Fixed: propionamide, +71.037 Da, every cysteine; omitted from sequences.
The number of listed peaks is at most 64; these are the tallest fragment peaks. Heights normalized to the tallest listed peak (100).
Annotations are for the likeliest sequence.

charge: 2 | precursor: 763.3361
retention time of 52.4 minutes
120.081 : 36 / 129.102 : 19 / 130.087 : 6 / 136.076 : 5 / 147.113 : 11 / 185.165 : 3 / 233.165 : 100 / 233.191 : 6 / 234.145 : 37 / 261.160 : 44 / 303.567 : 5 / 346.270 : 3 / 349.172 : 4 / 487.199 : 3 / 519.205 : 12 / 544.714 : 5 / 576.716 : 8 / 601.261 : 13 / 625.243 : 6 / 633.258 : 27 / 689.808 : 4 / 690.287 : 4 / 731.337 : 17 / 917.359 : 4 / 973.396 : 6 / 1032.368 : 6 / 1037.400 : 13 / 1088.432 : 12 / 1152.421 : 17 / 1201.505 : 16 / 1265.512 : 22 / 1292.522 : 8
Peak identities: 120.081 [F immonium], 129.102 [y1-H2O], 130.087 [y1-NH3], 147.113 [y1], 233.165 [a2], 234.145 [y2], 261.160 [b2], 349.172 [y3], 519.205 [y8^2+], 544.714 [y9-CH4SO^2+], 576.716 [y9^2+], 601.261 [y10-CH4SO^2+], 625.243 [y5], 633.258 [y10^2+], 689.808 [y11^2+], 690.287 [b11^2+], 731.337 [precursor-CH4SO^2+], 973.396 [y8-CH4SO], 1037.400 [y8], 1088.432 [y9-CH4SO], 1152.421 [y9], 1201.505 [y10-CH4SO], 1265.512 [y10], 1292.522 [b10]
Sequence: FILDGW[+31.9898]HEM[+15.9949]DSK
Posterior probability: 85%
Other possibilities: anything else 15%
Modified residues: dioxidation on W6 and oxidation on M9
Matched intensity: 92%
Bond coverage: 8 of 11
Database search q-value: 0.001
Observed mass: 1524.658 Da
Order not fixed by the main ion series: G5-H7, E8-M9

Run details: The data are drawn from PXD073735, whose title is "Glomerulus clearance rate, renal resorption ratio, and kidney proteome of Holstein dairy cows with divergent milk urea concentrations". The sample under study is from Bos taurus. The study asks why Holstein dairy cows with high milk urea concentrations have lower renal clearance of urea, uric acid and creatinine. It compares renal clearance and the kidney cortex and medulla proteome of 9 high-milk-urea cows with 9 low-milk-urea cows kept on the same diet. Conditions of this sample: strain: German Holstein; material: kidney cortex and medulla; medium: total mixed ration, 15% crude protein. Digestion enzyme: trypsin. Acquired on Q Exactive HF.